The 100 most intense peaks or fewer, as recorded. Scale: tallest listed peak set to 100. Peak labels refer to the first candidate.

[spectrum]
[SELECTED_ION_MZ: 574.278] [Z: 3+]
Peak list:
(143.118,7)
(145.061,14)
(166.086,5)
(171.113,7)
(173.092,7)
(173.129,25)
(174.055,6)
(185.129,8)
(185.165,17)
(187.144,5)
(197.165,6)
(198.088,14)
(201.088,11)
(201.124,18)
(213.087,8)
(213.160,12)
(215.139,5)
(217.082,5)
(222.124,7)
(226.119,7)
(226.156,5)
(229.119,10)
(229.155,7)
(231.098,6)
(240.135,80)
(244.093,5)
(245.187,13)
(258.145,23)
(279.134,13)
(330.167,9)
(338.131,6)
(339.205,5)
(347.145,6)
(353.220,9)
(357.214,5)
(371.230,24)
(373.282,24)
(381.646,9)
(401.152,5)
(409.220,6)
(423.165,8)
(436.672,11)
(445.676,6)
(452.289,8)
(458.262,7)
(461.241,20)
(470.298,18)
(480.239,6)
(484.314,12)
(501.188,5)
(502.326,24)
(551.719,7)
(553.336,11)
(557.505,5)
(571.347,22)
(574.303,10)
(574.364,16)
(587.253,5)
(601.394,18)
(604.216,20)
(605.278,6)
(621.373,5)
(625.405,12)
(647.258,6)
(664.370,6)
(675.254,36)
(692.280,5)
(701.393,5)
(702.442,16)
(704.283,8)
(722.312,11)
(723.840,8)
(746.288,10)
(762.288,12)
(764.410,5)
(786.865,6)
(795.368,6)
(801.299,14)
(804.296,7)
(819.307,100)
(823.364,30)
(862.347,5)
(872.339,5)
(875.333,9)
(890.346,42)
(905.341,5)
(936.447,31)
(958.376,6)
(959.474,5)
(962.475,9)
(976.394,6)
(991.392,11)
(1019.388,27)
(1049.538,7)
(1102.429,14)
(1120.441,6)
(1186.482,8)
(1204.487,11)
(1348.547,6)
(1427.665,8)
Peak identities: {"145.061": "b2", "187.144": "y3^2+", "198.088": "b3-H2O", "244.093": "int(GDA)", "245.187": "y2", "330.167": "int(ETV)", "339.205": "int(VEK-H2O)", "353.220": "int(EKL-H2O)", "357.214": "int(VEK)", "371.230": "int(EKL)", "373.282": "y3", "401.152": "b8-H2O^2+", "436.672": "b9-H2O^2+", "445.676": "b9^2+", "458.262": "int(TVEK)", "470.298": "int(VEKL)", "484.314": "y4-H2O", "501.188": "b10-H2O^2+", "502.326": "y4", "551.719": "b11-H2O^2+", "601.394": "y5", "647.258": "b6", "702.442": "y6", "704.283": "b7", "795.368": "b15^2+", "801.299": "b8-H2O", "819.307": "b8", "862.347": "a9", "872.339": "b9-H2O", "890.346": "b9", "991.392": "a10", "1019.388": "b10", "1102.429": "b11-H2O", "1120.441": "b11", "1348.547": "b13"}
Assignment: GSAC(cam)RDGDAETVEKLL
P(correct): 99%
Could also be: none found
Formula: C69H117N21O28S; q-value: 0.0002; Neutral mass: 1719.812 Da; Residues the ladder does not order: G1-S2, A3-D6

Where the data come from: The biological source of the sample is Caenorhabditis elegans. Sample details: strain: syp-4::ha(ie29); gfp::cosa-1(meIs8); genotype: HA-tagged SYP-4, GFP-tagged COSA-1; material: meiotic nuclei from germline; time: young adult (48 hours after L1); medium: peptone-enriched nematode growth medium with E. coli OP50; treatment: bait: anti-HA antibody (SYP-4::HA); extract: anti-HA immunoprecipitation, in-gel digestion. enzyme=chymotrypsin.